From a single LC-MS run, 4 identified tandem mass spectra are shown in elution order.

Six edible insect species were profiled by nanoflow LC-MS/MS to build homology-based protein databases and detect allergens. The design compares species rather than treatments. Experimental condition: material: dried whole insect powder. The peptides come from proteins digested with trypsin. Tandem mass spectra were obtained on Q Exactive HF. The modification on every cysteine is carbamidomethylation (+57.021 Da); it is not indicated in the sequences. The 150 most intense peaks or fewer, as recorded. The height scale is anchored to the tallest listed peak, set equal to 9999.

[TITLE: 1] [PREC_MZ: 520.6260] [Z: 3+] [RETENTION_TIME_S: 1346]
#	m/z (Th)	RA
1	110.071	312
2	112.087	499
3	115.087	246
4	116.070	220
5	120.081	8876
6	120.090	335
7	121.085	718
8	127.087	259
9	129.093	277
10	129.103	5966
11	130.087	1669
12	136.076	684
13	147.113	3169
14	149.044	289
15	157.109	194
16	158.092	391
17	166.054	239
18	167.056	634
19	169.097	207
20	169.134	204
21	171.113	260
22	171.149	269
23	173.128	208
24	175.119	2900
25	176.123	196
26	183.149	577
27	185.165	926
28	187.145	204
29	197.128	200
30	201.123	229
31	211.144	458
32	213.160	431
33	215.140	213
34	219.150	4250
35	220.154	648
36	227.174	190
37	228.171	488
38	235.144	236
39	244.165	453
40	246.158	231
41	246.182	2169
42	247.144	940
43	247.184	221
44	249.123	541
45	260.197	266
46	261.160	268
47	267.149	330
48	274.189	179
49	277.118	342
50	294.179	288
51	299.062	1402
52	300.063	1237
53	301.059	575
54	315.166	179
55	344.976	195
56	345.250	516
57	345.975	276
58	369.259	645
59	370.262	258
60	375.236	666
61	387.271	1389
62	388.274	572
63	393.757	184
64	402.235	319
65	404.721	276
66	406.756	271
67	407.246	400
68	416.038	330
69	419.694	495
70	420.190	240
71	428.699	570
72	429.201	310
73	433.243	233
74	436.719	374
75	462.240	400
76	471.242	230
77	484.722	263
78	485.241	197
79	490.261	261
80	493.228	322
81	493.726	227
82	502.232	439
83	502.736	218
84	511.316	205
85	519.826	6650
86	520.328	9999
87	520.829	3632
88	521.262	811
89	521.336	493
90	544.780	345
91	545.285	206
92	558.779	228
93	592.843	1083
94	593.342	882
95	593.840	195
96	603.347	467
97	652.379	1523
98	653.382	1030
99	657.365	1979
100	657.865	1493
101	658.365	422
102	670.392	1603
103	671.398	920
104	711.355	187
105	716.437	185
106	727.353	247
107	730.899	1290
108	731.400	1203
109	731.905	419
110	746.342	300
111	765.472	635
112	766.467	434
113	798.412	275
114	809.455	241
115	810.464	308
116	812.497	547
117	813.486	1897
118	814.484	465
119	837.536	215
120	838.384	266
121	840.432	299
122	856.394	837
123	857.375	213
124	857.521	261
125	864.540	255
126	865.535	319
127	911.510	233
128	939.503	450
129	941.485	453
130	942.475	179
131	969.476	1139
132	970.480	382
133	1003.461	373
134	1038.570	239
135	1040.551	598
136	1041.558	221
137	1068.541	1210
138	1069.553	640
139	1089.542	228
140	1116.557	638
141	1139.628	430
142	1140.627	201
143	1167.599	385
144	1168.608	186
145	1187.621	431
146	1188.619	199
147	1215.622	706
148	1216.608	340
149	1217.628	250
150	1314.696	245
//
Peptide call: VFEGNRPTNSIVVK [0.99]
Calculated mass: 1558.8467 Da; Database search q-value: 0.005
Peak labels: Imm-F (120.08), y1-H2O (129.10), a2 (219.15), y1 (147.11), y2 (246.18), y12²⁺ (657.37), y1-NH3 (130.09), y12²⁺ 13C (657.87), y13²⁺ (730.90), y13²⁺ 13C (731.40), y11²⁺ (592.84), b2 (247.14), y11²⁺ 13C (593.34), Imm-F 13C (121.09), b11 (1215.62), a2 13C (220.15), y3 (345.25), Imm-R-NH3 (112.09), y2-H2O (228.17), a11 (1187.62), y12²⁺ 13C2 (658.37), y13²⁺ 13C2 (731.91), y8 (857.52), b12 (1314.70), y2 13C (247.18), y3²⁺ (173.13), a11 13C (1188.62), y11²⁺ 13C2 (593.84), int(NSI) (315.17)

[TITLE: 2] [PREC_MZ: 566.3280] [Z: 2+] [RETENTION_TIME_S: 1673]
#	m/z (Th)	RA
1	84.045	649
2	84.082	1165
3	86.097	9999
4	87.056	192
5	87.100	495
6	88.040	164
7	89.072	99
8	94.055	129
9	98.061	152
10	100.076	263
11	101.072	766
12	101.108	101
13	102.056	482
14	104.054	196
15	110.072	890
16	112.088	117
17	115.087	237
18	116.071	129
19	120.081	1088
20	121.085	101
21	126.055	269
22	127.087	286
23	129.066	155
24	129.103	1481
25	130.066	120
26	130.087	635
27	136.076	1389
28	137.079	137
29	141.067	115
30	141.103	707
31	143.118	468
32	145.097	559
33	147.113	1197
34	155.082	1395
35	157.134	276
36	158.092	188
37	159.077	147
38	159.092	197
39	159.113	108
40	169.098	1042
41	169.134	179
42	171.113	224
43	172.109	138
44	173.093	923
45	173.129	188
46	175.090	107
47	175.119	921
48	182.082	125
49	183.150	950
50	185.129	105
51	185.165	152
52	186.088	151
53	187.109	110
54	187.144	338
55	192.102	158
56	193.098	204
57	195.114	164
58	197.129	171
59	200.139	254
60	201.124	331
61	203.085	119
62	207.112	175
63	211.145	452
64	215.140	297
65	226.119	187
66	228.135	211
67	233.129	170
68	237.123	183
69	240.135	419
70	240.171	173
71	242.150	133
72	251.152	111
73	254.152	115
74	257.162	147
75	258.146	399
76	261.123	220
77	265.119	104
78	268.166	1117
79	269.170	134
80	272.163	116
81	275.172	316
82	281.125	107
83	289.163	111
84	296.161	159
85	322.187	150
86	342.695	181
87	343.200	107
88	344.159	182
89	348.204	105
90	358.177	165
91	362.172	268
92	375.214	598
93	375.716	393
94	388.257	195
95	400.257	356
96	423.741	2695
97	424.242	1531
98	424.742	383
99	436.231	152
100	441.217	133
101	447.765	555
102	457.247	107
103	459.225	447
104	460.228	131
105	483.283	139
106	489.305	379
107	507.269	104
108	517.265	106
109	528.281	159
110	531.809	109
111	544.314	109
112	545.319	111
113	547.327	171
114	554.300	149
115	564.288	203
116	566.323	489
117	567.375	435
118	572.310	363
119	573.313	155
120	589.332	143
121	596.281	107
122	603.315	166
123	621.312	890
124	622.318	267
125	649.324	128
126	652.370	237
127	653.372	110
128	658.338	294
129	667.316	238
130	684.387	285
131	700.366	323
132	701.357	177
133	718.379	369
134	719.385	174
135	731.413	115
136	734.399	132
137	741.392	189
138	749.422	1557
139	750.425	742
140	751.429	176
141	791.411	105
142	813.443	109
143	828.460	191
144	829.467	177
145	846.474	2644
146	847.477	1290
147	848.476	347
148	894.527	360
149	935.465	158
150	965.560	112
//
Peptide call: ATLPPYTLQK [0.99]
Calculated mass: 1130.6336 Da; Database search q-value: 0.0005
Peak labels: Imm-L/I (86.10), y7²⁺ (423.74), y7 (846.47), y6 (749.42), y7²⁺ 13C (424.24), y1-H2O (129.10), b2-H2O (155.08), Imm-Y (136.08), y7 13C (847.48), y1 (147.11), Imm-K-NH3 (84.08), b3-H2O (268.17), int(LP-CO) (183.15), b2 (173.09), Imm-Q (101.07), y6 13C (750.43), Imm-Q-NH3 (84.05), y1-NH3 (130.09), y6²⁺ (375.21), a2 (145.10), Imm-L/I 13C (87.10), p²⁺ (566.32), int(LP) (211.15), int(PPYT) (459.23), y2-NH3 (258.15), y6²⁺ 13C (375.72), y7²⁺ 13C2 (424.74), y4 (489.31), int(PPYTL) (572.31), y7 13C2 (848.48), int(TL-CO) (187.14), int(PPYTLQ) (700.37), y2 (275.17), int(TL) (215.14), int(PYT) (362.17), y5 (652.37), int(PY) (261.12), y3 (388.26), y7-H2O (828.46), int(YT-CO) (237.12), int(PYT-H2O) (344.16), y7-H2O 13C (829.47), y6 13C2 (751.43), int(TL-H2O) (197.13), int(PY-CO) (233.13), int(PYTLQ) (603.32), int(PPY) (358.18), int(PP) (195.11), int(PPYTL) 13C (573.31), y2-H2O (257.16), Imm-Y 13C (137.08), b3-H2O 13C (269.17), int(LQ) (242.15), int(PPYT) 13C (460.23), y6-H2O (731.41), y5 13C (653.37), int(TLQ) (343.20), int(YT) (265.12), Imm-K (101.11)

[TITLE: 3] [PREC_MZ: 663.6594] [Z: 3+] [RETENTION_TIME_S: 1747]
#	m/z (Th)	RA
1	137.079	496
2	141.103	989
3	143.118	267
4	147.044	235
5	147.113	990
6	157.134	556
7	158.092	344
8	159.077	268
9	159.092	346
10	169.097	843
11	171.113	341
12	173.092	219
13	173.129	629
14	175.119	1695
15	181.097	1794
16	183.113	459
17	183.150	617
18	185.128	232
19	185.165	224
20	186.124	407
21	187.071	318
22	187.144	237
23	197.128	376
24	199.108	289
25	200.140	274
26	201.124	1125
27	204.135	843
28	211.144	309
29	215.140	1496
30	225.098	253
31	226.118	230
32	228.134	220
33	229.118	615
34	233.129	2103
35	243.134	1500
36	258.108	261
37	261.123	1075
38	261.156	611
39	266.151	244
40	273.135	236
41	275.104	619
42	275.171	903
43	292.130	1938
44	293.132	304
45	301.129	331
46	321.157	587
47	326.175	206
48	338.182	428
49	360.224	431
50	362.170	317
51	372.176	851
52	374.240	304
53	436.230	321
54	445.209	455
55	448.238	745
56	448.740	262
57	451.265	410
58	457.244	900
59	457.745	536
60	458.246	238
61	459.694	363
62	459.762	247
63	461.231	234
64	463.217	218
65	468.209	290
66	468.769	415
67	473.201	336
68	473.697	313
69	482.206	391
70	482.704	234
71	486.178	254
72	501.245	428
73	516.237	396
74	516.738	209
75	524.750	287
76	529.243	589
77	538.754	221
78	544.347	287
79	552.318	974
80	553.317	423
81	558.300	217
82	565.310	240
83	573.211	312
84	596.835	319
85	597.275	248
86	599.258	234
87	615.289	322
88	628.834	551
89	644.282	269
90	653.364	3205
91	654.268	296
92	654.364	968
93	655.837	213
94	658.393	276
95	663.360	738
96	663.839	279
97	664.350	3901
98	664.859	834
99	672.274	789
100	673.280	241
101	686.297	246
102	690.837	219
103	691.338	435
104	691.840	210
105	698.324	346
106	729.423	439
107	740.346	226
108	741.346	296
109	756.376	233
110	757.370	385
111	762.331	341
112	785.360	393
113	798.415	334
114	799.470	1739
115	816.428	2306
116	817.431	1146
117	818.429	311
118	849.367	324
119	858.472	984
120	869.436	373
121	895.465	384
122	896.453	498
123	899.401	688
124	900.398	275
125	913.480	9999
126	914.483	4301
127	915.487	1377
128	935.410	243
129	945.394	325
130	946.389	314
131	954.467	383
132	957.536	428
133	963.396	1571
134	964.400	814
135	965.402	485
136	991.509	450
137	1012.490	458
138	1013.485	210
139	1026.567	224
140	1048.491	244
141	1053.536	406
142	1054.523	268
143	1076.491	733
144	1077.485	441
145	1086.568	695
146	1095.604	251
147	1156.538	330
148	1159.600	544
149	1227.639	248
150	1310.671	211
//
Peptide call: YQVSHM(ox)SNIPYTTIYR [0.99]
Calculated mass: 1987.9462 Da; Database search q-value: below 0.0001
Peak labels: y7 (913.48), y7 13C (914.48), y5 (653.36), y6 (816.43), int(PY-CO) (233.13), b2 (292.13), y1 (175.12), b8 (963.40), int(TI) (215.14), y7 13C2 (915.49), y6 13C (817.43), int(PY) (261.12), y4 (552.32), y5 13C (654.36), y7²⁺ (457.24), b8 13C (964.40), y7-H2O²⁺ (448.24), b9 (1076.49), b15-NH3²⁺ (899.40), b2-NH3 (275.10), int(IP-CO) (183.15), y2-NH3 (321.16), y7²⁺ 13C (457.75), y7-NH3 (896.45), b8 13C2 (965.40), b9-CH4SO (1012.49), b9 13C (1077.49), y2 (338.18), y4 13C (553.32), y3 (451.27), b7-CH4SO (785.36), b8²⁺ (482.21), y7-H2O (895.47), int(TI-H2O) (197.13), b6-CH4SO (698.32), y1-NH3 (158.09), b6 (762.33), b8-H2O²⁺ (473.20), y6-H2O (798.42), b8-H2O (945.39), b7 (849.37), b5 (615.29), int(PYT) (362.17), b8-H2O 13C (946.39), b8-NH3²⁺ (473.70), y6 13C2 (818.43), int(IP) (211.14), b2 13C (293.13), int(QV-CO) (200.14), y7-H2O²⁺ 13C (448.74), int(HM(ox)SN) (486.18), int(SH) (225.10), y10 (1227.64), b5-H2O (597.28), a9 (1048.49), a8 (935.41), y7²⁺ 13C2 (458.25), int(TI-CO) (187.14), b8²⁺ 13C (482.70), y12²⁺ (756.38), y8 (1026.57), b9²⁺ (538.75), int(QV) (228.13), int(PYTT) (463.22), y11-CH4SO (1310.67), b9-CH4SO 13C (1013.49)

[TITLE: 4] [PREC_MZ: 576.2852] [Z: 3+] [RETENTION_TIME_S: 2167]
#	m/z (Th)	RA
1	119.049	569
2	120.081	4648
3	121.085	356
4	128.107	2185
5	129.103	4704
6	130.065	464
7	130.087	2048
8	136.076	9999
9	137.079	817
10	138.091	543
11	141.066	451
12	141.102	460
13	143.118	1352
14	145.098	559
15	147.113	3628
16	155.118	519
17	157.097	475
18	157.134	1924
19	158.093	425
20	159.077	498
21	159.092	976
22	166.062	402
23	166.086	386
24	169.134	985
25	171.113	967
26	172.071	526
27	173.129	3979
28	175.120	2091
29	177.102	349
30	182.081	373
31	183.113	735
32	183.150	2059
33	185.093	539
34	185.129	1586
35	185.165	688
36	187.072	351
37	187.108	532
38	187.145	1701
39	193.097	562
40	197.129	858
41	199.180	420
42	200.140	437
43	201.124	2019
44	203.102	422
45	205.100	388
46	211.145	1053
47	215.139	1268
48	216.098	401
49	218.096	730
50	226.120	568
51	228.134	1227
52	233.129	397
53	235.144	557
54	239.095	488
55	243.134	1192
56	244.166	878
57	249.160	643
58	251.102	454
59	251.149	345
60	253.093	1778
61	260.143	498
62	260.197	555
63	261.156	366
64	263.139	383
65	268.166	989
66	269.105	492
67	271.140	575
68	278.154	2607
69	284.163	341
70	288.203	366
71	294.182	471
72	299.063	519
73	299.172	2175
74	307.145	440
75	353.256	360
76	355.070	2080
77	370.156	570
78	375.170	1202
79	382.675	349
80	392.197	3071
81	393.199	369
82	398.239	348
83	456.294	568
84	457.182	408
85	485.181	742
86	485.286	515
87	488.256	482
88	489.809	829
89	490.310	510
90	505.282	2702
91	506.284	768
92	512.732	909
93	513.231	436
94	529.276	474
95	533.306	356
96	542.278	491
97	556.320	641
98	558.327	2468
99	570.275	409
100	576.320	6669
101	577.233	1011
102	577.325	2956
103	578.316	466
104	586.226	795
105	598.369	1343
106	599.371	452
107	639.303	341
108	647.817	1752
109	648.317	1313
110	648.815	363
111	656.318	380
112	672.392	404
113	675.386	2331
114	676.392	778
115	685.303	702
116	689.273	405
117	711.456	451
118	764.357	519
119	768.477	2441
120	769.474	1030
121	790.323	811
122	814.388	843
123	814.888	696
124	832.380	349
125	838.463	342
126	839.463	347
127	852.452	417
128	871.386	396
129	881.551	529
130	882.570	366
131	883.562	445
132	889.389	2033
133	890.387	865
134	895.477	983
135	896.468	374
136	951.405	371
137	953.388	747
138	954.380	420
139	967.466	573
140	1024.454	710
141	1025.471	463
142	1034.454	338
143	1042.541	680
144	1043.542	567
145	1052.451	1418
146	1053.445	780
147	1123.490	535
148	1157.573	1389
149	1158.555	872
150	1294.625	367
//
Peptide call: VTTMHDFGYVALNMK [0.99]
Calculated mass: 1725.8218 Da; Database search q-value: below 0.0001
Peak labels: Imm-Y (136.08), y1-H2O (129.10), Imm-F (120.08), a2 (173.13), y1 (147.11), y3 (392.20), y4 (505.28), y2 (278.15), y6 (675.39), int(ALN) (299.17), y1-NH3 (130.09), b8 (889.39), b2 (201.12), int(AL-CO) (157.13), int(HD) (253.09), y11²⁺ (647.82), int(AL) (185.13), b9 (1052.45), y10 (1157.57), int(VA-CO) (143.12), y11²⁺ 13C (648.32), int(LN) (228.13), y3-NH3 (375.17), y8 (895.48), int(VA) (171.11), b8 13C (890.39), y14²⁺ (814.39), Imm-Y 13C (137.08), b9 13C (1053.45), y6 13C (676.39), y4 13C (506.28), int(TMHD) (485.18), b2-H2O (183.11), a9 (1024.45), b6 (685.30), y14²⁺ 13C (814.89), y9 (1042.54), int(TMH) (370.16), y9 13C (1043.54), int(YV-CO) (235.14), int(TT-H2O) (185.09), y2-H2O (260.14), int(MH) (269.11), a5 (542.28), y4-NH3 (488.26), int(LN-CO) (200.14), int(TT) (203.10), b5 (570.28), int(HDFG) (457.18), b8-H2O (871.39), int(FG) (205.10), int(YV) (263.14), y3 13C (393.20), y11 (1294.63), y11²⁺ 13C2 (648.82), Imm-F 13C (121.09), int(FG-CO) (177.10), int(VALN) (398.24), b3-H2O (284.16), y11-NH3²⁺ (639.30)